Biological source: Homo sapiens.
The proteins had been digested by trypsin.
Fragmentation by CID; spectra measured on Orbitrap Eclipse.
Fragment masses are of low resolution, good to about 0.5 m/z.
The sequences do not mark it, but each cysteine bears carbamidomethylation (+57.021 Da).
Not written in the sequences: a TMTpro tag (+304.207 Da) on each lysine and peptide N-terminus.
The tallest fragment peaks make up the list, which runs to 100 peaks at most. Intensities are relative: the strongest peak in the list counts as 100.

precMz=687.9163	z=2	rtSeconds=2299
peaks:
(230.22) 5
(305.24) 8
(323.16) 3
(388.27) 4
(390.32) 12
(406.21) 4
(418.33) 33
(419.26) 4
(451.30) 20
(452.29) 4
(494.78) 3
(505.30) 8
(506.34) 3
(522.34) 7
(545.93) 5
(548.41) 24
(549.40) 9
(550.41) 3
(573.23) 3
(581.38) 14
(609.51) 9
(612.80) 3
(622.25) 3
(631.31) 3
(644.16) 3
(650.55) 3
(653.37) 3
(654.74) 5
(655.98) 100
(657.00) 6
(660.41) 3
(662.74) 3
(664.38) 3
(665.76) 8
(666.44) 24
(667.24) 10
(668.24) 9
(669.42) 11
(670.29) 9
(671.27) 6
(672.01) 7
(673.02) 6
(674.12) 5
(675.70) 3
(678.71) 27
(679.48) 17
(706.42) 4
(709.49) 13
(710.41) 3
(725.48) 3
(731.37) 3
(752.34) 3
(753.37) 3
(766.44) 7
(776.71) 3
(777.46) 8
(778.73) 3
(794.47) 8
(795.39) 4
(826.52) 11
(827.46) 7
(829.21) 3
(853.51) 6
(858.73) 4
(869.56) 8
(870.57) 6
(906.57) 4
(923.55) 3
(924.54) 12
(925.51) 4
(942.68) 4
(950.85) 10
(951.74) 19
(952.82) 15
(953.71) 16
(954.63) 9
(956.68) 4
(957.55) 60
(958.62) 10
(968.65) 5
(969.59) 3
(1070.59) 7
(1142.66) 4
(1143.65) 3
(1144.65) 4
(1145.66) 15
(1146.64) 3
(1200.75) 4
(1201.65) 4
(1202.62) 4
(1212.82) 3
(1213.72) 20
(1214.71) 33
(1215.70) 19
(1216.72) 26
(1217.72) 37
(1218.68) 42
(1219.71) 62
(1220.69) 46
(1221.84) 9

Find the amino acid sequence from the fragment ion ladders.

A precursor at m/z 687.9163 with charge 2+ means a neutral mass of 1373.818 Da.

y series, C-terminal residue first, counted from water plus a proton (19.018):
y1 451.30: +432.28 = K(+304.21)
y2 522.34: +71.04 = A
y3 609.51: +87.17 = S
y4 666.44: +56.93 = G
y5 794.47: +128.03 = Q
y6 957.55: +163.08 = Y
From the end of the y ladder to the whole peptide (MH+): 417.28 = L/I with the terminal +304.21

Take a proton (1.007) as the start and read the b series from the N-terminus:
b1 418.33: +417.32 = L/I with the terminal +304.21
b2 581.38: +163.05 = Y
b3 709.49: +128.11 = Q
b4 766.44: +56.95 = G
b5 853.51: +87.07 = S
b6 924.54: +71.03 = A
Gap from the last b ion to MH+ - H2O: 432.27 = K(+304.21)

It matches IYQGSAK, which is 1373.816 Da by calculation. The steps do not tell L from I, so the letters chosen there are not shown by the ladders.

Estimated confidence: 99%
Peaks accounted for:
  390.32 a1
  418.33 b1
  419.26 b1 M+1
  451.30 y1
  452.29 y1 M+1
  522.34 y2
  581.38 b2
  609.51 y3
  666.44 y4
  667.24 y4 M+1
  709.49 b3
  710.41 b3 M+1
  766.44 b4
  777.46 y5-NH3
  794.47 y5
  795.39 y5 M+1
  853.51 b5
  906.57 b6-H2O
  924.54 b6
  925.51 b6 M+1
  957.55 y6
  958.62 y6 M+1